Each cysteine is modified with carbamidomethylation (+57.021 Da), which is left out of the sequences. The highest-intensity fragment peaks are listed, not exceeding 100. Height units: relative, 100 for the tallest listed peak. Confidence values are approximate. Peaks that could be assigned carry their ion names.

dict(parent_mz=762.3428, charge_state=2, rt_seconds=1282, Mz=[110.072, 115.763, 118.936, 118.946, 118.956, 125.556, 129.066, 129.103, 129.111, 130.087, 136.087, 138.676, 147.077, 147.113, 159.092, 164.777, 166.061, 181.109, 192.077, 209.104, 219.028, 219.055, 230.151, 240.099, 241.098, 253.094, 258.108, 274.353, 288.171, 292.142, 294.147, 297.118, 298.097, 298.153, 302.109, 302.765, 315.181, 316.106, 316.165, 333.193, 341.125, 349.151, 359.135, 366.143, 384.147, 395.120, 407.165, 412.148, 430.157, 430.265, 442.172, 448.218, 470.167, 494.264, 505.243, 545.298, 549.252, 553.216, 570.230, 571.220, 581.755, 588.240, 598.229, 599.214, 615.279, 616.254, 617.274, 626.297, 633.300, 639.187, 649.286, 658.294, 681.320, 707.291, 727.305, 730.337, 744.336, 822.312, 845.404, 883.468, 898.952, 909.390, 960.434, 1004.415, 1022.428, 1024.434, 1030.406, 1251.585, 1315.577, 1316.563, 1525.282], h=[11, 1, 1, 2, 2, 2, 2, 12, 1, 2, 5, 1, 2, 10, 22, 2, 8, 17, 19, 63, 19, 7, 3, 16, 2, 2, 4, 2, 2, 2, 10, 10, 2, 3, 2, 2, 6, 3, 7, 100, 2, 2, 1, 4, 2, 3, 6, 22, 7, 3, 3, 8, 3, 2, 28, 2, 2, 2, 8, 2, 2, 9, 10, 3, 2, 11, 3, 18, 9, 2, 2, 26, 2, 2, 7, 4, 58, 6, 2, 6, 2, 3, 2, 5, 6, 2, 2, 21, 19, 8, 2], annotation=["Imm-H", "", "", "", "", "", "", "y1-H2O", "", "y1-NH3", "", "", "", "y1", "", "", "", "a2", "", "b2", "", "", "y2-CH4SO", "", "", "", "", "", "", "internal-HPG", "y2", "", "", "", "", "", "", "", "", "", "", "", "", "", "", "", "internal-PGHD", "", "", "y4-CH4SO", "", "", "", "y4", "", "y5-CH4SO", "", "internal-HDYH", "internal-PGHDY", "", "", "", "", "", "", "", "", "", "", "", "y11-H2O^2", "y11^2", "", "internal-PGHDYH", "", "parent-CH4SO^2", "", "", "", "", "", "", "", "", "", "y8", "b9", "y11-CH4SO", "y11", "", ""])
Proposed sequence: AHPGHDYHDSIM[Oxidation]K
How sure: good, 90%
Mods: oxidation on M12
Elemental formula: C65H94N20O21S
Precursor error: +5.7 ppm
Measured neutral mass: 1522.671 Da
Order taken from the database: A1-H2, P3-H5, D6-D9, S10-I11

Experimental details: Source organism: Drosophila melanogaster. Recorded for this sample: material: flight muscle. Enzyme used for proteolysis: trypsin. Instrument = Q Exactive HF; fragmentation = HCD.